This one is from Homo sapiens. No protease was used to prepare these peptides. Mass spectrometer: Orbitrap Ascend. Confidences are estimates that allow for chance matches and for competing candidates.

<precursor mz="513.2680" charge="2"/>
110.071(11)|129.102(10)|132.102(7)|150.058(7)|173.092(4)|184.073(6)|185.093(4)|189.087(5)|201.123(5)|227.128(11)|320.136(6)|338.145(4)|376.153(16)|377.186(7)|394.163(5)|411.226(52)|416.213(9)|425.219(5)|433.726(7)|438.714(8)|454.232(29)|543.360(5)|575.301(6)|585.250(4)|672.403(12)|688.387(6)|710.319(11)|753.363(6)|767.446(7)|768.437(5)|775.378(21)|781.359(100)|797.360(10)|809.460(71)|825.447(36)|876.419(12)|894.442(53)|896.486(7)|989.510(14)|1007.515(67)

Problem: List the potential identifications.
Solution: EAHLEKDAL (confidence 98%)

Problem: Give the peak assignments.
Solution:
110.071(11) immonium H|129.102(10) ?|132.102(7) y(1)|150.058(7) ?|173.092(4) a(2)|184.073(6) ?|185.093(4) ?|189.087(5) ?|201.123(5) ?|227.128(11) ?|320.136(6) b(3)-H2O|338.145(4) b(3)|376.153(16) ?|377.186(7) ?|394.163(5) ?|411.226(52) ?|416.213(9) ?|425.219(5) ?|433.726(7) ?|438.714(8) b(8)-H2O++|454.232(29) ?|543.360(5) ?|575.301(6) y(5)|585.250(4) ?|672.403(12) ?|688.387(6) y(6)|710.319(11) ?|753.363(6) ?|767.446(7) ?|768.437(5) ?|775.378(21) ?|781.359(100) ?|797.360(10) ?|809.460(71) ?|825.447(36) y(7)|876.419(12) b(8)-H2O|894.442(53) b(8)|896.486(7) y(8)|989.510(14) ?|1007.515(67) ?

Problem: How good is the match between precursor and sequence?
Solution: The deviation from the calculated m/z of 513.2667 is +2.5 ppm.

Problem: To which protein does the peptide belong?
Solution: Bridge-like lipid transfer protein family member 3B (BLTP3B, A0JNW5), residues 1446 to 1454.

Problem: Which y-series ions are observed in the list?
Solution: y1, y5, y6, y7 and y8.